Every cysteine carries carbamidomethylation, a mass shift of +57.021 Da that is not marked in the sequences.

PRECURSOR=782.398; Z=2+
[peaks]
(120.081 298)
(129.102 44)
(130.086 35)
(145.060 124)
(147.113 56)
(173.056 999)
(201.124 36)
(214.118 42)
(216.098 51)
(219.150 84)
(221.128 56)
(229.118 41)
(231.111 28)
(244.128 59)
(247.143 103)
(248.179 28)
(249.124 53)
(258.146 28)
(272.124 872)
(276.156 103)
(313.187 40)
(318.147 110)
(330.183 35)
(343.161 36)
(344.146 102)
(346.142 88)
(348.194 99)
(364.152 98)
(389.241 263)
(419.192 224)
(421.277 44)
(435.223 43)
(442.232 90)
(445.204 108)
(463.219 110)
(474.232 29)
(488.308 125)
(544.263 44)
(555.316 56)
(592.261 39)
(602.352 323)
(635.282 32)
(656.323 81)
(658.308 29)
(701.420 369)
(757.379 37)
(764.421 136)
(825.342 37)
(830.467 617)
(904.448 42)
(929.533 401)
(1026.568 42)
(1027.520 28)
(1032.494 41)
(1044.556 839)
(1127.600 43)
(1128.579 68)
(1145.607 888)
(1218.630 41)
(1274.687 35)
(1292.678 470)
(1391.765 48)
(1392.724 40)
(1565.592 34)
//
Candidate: [Carbamyl]-EVFTDVEVNVLEK [90%]
Modified residues: carbamylation on the N-terminus
Elemental formula: C69H110N16O25
Matched intensity: 87%
Neutral mass: 1562.781 Da
Interpreted peaks: y1 (147.11), y2 (276.16), y3 (389.24), y4 (488.31), y5 (602.35), y6 (701.42), y7 (830.47), y8 (929.53), y9 (1044.56), y10 (1145.61), y11 (1292.68), b1 (173.06), b2 (272.12), b3 (419.19), y1-H2O (129.10), y1-NH3 (130.09), y2-H2O (258.15), y10-H2O (1127.60), y10-NH3 (1128.58), a1 (145.06), a2 (244.13), int(VE-CO) (201.12), int(VN) (214.12), int(VF-CO) (219.15), int(FT-CO) (221.13), int(VE) (229.12), int(VF) (247.14), int(FT) (249.12), int(VNV) (313.19), int(VFT-H2O) (330.18), int(EVN) (343.16), int(DVE) (344.15), int(FTD-H2O) (346.14), int(VFT) (348.19), int(FTD) (364.15), int(VEVN) (442.23), int(VFTD) (463.22), imm(F) (120.08)

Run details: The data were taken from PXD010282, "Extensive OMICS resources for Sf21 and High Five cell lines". The study's record names Spodoptera frugiperda and Trichoplusia ni. Conditions of this sample: strain: High Five; material: cells; extract: tryptic peptides, high pH reversed-phase prefractionated; method: MaxQuant Andromeda peak list, HCD FTMS. The protease used was trypsin. These are deconvoluted peaks, so an ion of higher charge, the precursor included, can appear at its 1+ m/z.